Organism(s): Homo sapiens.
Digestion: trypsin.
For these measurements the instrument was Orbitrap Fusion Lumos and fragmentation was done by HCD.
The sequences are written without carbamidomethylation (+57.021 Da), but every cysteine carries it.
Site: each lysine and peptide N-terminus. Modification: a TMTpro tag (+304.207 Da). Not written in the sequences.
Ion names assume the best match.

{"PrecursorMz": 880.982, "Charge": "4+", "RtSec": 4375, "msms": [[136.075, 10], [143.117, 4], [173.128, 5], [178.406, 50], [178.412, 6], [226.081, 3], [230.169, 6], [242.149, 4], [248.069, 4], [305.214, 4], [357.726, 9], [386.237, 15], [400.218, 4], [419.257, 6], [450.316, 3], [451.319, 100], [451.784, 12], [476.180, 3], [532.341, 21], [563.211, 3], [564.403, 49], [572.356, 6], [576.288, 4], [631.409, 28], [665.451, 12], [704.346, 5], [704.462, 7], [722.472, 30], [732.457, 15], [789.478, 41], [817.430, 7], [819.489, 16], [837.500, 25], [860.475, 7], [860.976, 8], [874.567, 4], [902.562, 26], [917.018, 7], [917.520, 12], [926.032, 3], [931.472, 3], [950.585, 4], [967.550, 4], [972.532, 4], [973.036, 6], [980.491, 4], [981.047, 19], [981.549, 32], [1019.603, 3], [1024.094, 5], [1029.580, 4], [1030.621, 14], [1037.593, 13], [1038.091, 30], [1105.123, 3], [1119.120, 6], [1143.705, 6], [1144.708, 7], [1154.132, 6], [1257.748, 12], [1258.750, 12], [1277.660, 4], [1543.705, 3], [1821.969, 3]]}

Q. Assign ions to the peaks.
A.
m/z 451.319: y1
m/z 564.403: y2
m/z 665.451: y3
m/z 722.472: y4
m/z 837.500: y5
m/z 950.585: y6
m/z 419.257: b1
m/z 532.341: b2
m/z 631.409: b3
m/z 732.457: b4
m/z 789.478: b5
m/z 902.562: b6
m/z 1030.621: b7
m/z 1143.705: b8
m/z 1257.748: b9
m/z 860.475: b13 2+
m/z 917.018: b14 2+
m/z 981.047: b15 2+
m/z 1037.593: b16 2+
m/z 1119.120: b17 2+
m/z 704.462: y4-H2O
m/z 819.489: y5-H2O
m/z 1019.603: y7-H2O
m/z 972.532: b15-NH3 2+
m/z 1154.132: b18-NH3 2+
m/z 1277.660: b20-NH3 2+
m/z 874.567: a6
m/z 242.149: internal IQ
m/z 248.069: internal SC
m/z 400.218: internal TGIQ
m/z 476.180: internal CSLD
m/z 576.288: internal PNNHL
m/z 704.346: internal PNNHLQ
m/z 136.075: imm. Y
m/z 305.214: cleaved tag
m/z 860.976: b13 2+ isotope
m/z 917.520: b14 2+ isotope
m/z 973.036: b15-NH3 2+ isotope
m/z 981.549: b15 2+ isotope
m/z 1038.091: b16 2+ isotope
m/z 1144.708: b8 isotope
m/z 1258.750: b9 isotope

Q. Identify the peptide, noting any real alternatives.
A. NLVTGIQLNPNNHLQLYSCSLDGTIK [99%]

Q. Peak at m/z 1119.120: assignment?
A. m/z: 1119.120 | Ion: b17 2+ | Description: the first 17 residues (NLVTGIQLNPNNHLQLY), charge 2+

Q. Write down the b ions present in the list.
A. b1, b2, b3, b4, b5, b6, b7, b8, b9, b13, b14, b15, b16 and b17.

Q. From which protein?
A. WD repeat-containing protein 75 (WDR75, Q8IWA0), residues 58 to 83.

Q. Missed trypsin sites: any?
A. No, none.